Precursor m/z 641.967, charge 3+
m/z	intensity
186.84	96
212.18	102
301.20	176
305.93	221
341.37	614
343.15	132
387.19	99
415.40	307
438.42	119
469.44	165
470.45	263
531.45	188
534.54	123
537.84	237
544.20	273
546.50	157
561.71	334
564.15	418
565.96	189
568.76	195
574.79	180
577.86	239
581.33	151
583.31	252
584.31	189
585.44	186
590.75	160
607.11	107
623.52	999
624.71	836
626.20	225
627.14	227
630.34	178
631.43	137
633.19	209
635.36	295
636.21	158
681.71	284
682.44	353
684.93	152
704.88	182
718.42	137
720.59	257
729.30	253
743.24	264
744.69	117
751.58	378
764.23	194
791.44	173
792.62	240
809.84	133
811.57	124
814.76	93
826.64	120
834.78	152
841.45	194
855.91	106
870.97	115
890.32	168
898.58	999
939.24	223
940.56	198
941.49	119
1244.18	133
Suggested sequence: KEEEENPEEEPDKPPK (confident)
Elemental formula: C81H126N20O34
Share of listed intensity explained: 19%
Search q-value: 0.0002
Protein match: Uncharacterized protein (KP509_24G011000, A0A8T2RTA2)
Position in protein: 150-165
Protein's organism: Ceratopteris richardii
Precursor neutral mass: 1922.879 Da
Residues whose order the peaks leave open: E5-N6, P7-D12, P14-K16
Fragment annotation: 341.37 [y3], 387.19 [b3], 469.44 [y4], 470.45 [y8²⁺ or y12³⁺], 583.31 [y10²⁺], 704.88 [y12²⁺], 792.62 [b13²⁺ or y7-H2O], 898.58 [y15²⁺]

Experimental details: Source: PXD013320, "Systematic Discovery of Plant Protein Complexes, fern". Biological source: Ceratopteris richardii. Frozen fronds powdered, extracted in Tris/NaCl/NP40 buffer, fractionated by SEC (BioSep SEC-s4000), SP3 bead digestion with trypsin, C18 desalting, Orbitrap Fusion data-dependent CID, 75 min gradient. Sample details: run type: fraction series; material: frond extract; extract: native extract, size exclusion chromatography. Proteins were subjected to digestion with trypsin. Spectrometer: Orbitrap Fusion. Expect fragment mass errors of up to 0.5 m/z.